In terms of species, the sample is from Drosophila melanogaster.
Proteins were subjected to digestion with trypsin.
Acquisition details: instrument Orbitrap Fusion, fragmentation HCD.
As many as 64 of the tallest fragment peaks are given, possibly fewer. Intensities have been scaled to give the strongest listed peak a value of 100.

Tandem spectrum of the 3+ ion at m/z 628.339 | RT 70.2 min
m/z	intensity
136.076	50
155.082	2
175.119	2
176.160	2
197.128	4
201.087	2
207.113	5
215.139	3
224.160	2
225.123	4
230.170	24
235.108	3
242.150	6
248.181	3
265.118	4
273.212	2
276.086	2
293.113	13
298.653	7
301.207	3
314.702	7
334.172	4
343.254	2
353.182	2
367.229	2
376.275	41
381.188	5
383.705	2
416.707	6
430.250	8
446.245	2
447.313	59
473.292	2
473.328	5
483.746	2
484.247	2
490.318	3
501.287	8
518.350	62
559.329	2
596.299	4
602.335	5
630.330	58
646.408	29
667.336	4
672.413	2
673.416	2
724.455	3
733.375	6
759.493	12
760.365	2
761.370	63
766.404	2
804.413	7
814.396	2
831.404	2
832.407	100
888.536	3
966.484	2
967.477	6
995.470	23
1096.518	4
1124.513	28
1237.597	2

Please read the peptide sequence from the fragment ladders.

The precursor's neutral mass is 1881.995 Da, given m/z 628.339 and charge 3+.

Starting from water plus a proton (19.018), the y series reads from the C-terminus:
y1 376.275: +357.257 = K(+229.16)
y2 447.313: +71.038 = A
y3 518.350: +71.037 = A
y4 646.408: +128.058 = Q
y5 759.493: +113.085 = L/I
y6 888.536: +129.043 = E
Interval from the last y ion to the full peptide (MH+): 994.47 = a gap, not read here

The b ladder begins at 1.007 (a proton) and is read from the N-terminus:
b1 301.207: +300.200 = A with the terminal +229.16
b2 430.250: +129.043 = E
b3 501.287: +71.037 = A
b4 630.330: +129.043 = E
b5 761.370: +131.040 = M
b6 832.407: +71.037 = A
b7 995.470: +163.063 = Y
b8 1124.513: +129.043 = E
b9 1237.597: +113.084 = L/I

The match is the peptide (+229.16)-AEAEMAYELQAAK(+229.16). Its calculated mass is 1881.991 Da. The masses do not tell L from I, so that choice is not read from the ladders.

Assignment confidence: 99%
Peak assignments:
  376.28 y1
  447.31 y2
  224.16 y2++
  518.35 y3
  646.41 y4
  759.49 y5
  888.54 y6
  301.21 b1
  430.25 b2
  501.29 b3
  630.33 b4
  761.37 b5
  832.41 b6
  995.47 b7
  1124.51 b8
  1237.60 b9
  814.40 b6-H2O
  273.21 a1
  473.29 a3
  602.34 a4
  733.38 a5
  804.41 a6
  967.48 a7
  1096.52 a8
  201.09 int. EA
  207.11 int. AY-CO
  235.11 int. AY
  242.15 int. LQ
  265.12 int. YE-CO
  293.11 int. YE
  136.08 Y immonium
  230.17 tag ion